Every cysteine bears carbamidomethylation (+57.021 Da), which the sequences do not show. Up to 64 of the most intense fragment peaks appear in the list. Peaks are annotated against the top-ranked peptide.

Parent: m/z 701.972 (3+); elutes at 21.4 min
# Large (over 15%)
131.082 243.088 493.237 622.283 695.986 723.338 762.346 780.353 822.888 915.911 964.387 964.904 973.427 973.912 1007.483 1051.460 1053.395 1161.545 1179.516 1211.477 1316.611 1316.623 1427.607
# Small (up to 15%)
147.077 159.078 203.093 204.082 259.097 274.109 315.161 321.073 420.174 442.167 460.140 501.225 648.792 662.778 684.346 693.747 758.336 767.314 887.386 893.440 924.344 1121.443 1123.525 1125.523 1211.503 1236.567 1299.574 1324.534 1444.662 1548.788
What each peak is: 131.08 is a2+ | 159.08 is b2+ | 274.11 is b3+ | 442.17 is b5-H2O+ | 493.24 is y5+ | 622.28 is y6+ | 662.78 is b13++ | 723.34 is y7+ | 758.34 is y15++ | 762.35 is y8-H2O+ | 780.35 is y8+ | 887.39 is y17++ | 893.44 is y9+ | 915.91 is y18++ | 964.39 is b10-H2O+ | 964.90 is y19-NH3++ | 973.43 is y19++ | 1007.48 is y10+ | 1179.52 is y12+ | 1211.48 is b12+ | 1299.57 is y13-NH3+ | 1316.61 is y13+ | 1324.53 is b13+ | 1427.61 is y14-NH3+ | 1444.66 is y14+
What it could be:
- SADGEEAQHGDNLGTESSGSR, 99%
Elemental formula: C80H126N28O39 | Monoisotopic mass: 2102.8737 Da | Share of listed intensity explained: 66% | Precursor neutral mass: 2102.894 Da | Order not shown by the fragments: S1-A2, G10-D11, S17-R21

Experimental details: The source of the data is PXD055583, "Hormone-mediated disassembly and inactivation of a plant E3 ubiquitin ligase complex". Species of origin: Arabidopsis thaliana. Digested with trypsin. Spectra from TripleTOF 5600.